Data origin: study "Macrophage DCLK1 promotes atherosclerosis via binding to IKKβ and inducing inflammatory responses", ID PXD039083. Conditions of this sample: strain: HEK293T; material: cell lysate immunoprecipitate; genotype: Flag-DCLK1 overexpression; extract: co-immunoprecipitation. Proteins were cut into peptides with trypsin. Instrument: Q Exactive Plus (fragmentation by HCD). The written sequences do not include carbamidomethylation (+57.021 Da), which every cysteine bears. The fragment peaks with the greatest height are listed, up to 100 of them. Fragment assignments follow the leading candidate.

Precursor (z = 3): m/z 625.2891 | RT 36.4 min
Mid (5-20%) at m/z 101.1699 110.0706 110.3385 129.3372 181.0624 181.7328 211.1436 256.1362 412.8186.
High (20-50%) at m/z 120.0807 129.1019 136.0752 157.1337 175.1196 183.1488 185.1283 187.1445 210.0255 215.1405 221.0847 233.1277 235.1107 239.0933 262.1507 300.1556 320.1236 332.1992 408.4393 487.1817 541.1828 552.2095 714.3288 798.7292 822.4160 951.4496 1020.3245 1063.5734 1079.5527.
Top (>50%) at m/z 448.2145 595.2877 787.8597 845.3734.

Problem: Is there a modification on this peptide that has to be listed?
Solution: No modification to report.

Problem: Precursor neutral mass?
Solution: The neutral mass is 1872.845 Da, from (m/z − 1.00728) × 3.

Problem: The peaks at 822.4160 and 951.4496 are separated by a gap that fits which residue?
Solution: The difference is 129.0336, which corresponds to glutamate (E), residue mass 129.0426.

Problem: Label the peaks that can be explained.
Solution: 120.0807: imm F, 157.1337: a2, 175.1196: y1, 185.1283: b2, 262.1507: y2, 300.1556: b3, 320.1236: int. DFG, 448.2145: y4, 595.2877: y5, 714.3288: y12^2, 787.8597: y13^2, 822.4160: y7, 845.3734: y14^2, 951.4496: y8, 1079.5527: y9

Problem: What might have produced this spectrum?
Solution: IADFGMCKENIFGESR (prob. 99%)

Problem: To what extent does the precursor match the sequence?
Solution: The computed m/z is 625.2906; the error is therefore -2.3 ppm.